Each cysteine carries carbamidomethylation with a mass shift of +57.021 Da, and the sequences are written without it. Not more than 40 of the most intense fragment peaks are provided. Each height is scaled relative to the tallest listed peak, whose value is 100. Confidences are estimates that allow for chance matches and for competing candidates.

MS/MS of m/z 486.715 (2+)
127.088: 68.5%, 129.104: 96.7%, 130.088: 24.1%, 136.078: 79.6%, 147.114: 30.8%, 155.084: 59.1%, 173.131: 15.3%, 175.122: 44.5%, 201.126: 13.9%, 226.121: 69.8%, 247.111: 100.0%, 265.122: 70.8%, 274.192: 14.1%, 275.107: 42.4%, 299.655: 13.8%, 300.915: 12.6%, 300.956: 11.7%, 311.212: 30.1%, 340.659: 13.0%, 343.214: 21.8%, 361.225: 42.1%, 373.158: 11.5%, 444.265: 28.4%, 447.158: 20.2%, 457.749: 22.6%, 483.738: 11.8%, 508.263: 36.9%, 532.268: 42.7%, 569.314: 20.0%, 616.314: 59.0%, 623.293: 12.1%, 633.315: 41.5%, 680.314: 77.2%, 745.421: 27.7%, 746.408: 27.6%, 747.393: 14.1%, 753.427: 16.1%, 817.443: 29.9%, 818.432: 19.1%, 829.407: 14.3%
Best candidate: EYGDM[Oxidation]SVR
Est. probability: 99%
Modified residues: oxidation on M5
Chemical formula: C39H61N11O16S
Intensity explained: 40%
Observed mass: 971.415 Da
Fragment ions:
136.078 → immonium Y
175.122 → y1
265.122 → a2
274.192 → y2
275.107 → b2-H2O
340.659 → y6 2+
343.214 → y3-H2O
361.225 → y3
444.265 → y4-CH4SO
447.158 → b4-H2O
508.263 → y4
616.314 → y6-CH4SO
623.293 → y5
680.314 → y6

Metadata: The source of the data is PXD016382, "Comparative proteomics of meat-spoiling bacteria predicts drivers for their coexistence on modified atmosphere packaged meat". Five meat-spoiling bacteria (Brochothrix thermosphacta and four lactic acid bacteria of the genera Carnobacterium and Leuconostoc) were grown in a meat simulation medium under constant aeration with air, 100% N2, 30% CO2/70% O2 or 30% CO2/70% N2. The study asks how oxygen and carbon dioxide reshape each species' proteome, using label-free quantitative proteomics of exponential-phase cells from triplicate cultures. Conditions of this sample: material: bacterial cells; medium: meat simulation medium; time: exponential growth phase. The protease used was trypsin. Fragmentation by HCD; spectra measured on Q Exactive HF-X.